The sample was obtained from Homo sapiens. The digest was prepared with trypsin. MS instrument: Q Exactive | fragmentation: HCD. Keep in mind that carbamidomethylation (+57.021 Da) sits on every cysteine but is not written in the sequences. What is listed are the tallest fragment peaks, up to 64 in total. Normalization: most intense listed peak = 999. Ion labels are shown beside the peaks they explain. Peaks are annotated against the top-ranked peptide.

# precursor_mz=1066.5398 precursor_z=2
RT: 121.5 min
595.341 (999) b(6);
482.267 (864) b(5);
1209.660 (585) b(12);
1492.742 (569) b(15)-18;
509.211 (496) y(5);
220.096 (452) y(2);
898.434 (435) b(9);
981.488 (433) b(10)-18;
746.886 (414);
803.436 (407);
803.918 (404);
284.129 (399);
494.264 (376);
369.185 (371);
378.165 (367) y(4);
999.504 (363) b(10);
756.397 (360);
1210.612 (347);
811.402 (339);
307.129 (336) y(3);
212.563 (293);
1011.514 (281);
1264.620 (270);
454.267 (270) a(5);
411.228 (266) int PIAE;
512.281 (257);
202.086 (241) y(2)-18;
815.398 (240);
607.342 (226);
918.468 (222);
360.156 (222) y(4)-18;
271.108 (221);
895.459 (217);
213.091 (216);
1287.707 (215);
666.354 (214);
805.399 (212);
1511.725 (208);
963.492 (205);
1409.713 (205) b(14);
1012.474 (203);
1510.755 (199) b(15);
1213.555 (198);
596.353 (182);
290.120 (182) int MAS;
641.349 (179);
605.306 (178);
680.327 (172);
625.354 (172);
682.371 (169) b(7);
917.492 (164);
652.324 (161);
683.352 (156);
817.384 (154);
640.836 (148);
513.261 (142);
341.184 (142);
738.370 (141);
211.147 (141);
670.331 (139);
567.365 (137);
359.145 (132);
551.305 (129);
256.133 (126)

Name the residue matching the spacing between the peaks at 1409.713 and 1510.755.
The spacing comes out at 101.042. That corresponds to threonine (T), residue mass 101.048.

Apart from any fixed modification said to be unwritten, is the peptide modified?
No, none to report.

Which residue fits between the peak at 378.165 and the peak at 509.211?
Difference 131.046, in line with methionine (M) (residue mass 131.040).

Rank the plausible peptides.
IDGPVISESTPIAETIMASSN (0.99)

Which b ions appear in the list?
b5, b6, b7, b9, b10, b12, b14 and b15.